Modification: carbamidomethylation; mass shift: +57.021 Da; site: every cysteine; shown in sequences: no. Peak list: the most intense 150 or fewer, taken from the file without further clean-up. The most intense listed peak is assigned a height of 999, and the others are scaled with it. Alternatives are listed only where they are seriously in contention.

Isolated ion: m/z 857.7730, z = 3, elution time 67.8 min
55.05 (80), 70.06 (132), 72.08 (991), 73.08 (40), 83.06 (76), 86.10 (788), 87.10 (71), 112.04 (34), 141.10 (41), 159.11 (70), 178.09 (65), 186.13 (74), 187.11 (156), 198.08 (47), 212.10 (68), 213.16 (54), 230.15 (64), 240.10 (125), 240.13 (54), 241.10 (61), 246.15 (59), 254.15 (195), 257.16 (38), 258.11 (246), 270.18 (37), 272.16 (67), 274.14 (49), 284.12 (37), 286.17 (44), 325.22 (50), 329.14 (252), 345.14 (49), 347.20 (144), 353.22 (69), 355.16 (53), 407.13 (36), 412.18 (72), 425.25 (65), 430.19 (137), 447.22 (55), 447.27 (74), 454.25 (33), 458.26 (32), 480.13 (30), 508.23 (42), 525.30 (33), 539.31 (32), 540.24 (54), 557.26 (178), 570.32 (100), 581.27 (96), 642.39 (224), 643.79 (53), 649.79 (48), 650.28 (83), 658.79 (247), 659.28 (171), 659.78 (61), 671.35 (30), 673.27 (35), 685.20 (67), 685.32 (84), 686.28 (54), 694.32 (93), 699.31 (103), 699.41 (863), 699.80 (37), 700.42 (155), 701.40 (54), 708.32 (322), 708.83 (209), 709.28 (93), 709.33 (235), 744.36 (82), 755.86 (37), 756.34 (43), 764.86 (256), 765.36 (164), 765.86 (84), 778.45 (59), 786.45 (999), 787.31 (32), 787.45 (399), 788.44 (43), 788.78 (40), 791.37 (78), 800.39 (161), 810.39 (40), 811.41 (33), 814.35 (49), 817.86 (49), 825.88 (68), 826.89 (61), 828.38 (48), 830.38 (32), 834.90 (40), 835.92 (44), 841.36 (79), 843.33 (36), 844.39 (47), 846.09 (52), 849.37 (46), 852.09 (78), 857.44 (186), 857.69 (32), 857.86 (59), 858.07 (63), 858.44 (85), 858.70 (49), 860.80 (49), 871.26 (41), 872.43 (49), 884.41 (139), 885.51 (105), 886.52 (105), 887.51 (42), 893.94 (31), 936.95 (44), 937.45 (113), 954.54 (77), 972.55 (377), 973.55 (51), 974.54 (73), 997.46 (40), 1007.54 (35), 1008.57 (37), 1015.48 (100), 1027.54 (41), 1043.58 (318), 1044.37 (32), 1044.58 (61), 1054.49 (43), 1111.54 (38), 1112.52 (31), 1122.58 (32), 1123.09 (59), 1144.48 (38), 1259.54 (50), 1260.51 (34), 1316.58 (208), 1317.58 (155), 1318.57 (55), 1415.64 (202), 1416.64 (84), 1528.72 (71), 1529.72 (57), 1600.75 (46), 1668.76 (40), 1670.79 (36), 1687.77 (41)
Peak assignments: 347.20 is y3 +TAR, 642.39 is y6 +PVV, 699.41 is y7 +G, 786.45 is y8 +S, 885.51 is y9 +V, 972.55 is y10 +S, 1043.58 is y11 +A, 1007.54 is y20^2, 258.11 is b2 +(ac)-SQ, 329.14 is b3 +A, 430.19 is b4 +T, 673.27 is b6 +QD, 1015.48 is b9 +SVR, 508.23 is b9^2, 1259.54 is b11 +ED, 1316.58 is b12 +G, 658.79 is b12^2, 1415.64 is b13 +V, 708.32 is b13^2, 1528.72 is b14 +I, 764.86 is b14^2, 800.39 is b15^2 +A, 936.95 is b18^2 +SVS, 954.54 is y10-H2O, 570.32 is y12-NH3^2, 240.10 is b2-H2O, 412.18 is b4-H2O, 540.24 is b5-H2O, 841.36 is b8-H2O, 997.46 is b9-H2O, 649.79 is b12-H2O^2, 650.28 is b12-NH3^2, 699.31 is b13-H2O^2, 755.86 is b14-H2O^2, 756.34 is b14-NH3^2, 791.37 is b15-H2O^2, 1668.76 is b16-H2O, 834.90 is b16-H2O^2, 884.41 is b17-H2O^2, 1054.49 is b21-H2O^2, 852.09 is p-NH3^3, 159.11 is internal-SV-CO, 187.11 is internal-SV, 213.16 is internal-VI, 254.15 is internal-GPV, 270.18 is internal-GVI, 272.16 is internal-IAS, 274.14 is internal-SVS, 345.14 is internal-TQD, 353.22 is internal-GPVV, 70.06 is immonium P, 72.08 is immonium V, 86.10 is immonium L/I, 73.08 is immonium V isotope, 87.10 is immonium L/I isotope, 659.28 is b12^2 isotope, 659.78 is b12^2 2nd isotope, 700.42 is y7 isotope, 765.36 is b14^2 isotope, 765.86 is b14^2 2nd isotope, 787.45 is y8 isotope, 886.52 is y9 isotope, 887.51 is y9 2nd isotope, 973.55 is y10 isotope, 1044.58 is y11 isotope, 1317.58 is b12 isotope, 1318.57 is b12 2nd isotope, 1416.64 is b13 isotope, 1529.72 is b14 isotope
Best candidate: (ac)-SQATQDSVREDGVIASVSGPVVTAR
Posterior probability: 0.99
Mods: acetylation on the N-terminus | Chemical formula: C106H179N33O41 | Theoretical neutral mass: 2570.2936 Da | Precursor error: +1.4 ppm | Cleavages seen: 16 of 24 | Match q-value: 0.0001 | From protein: A-type ATP synthase subunit A (atpA, I3R1D1) | Measured neutral mass: 2570.297 Da | Stretches of unproven order: S1-Q2, S7-R9, E10-D11, P20-V22, T23-R25

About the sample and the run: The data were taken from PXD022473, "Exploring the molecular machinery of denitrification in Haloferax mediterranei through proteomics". The sample material stems from Haloferax mediterranei ATCC 33500. Sample details: strain: R-4 (ATCC 33500); material: membrane fraction (detergent micelles); genotype: wild type; treatment: anaerobic with 50 mM nitrate (denitrifying); time: 6 days anaerobic incubation; medium: 20% salt water with 0.5% yeast extract; extract: Triton X-100 solubilised membrane proteins; method: reversed-phase peptide LC, positive ESI QTOF, Auto MS/MS. Enzyme: trypsin. Frag. method: CID.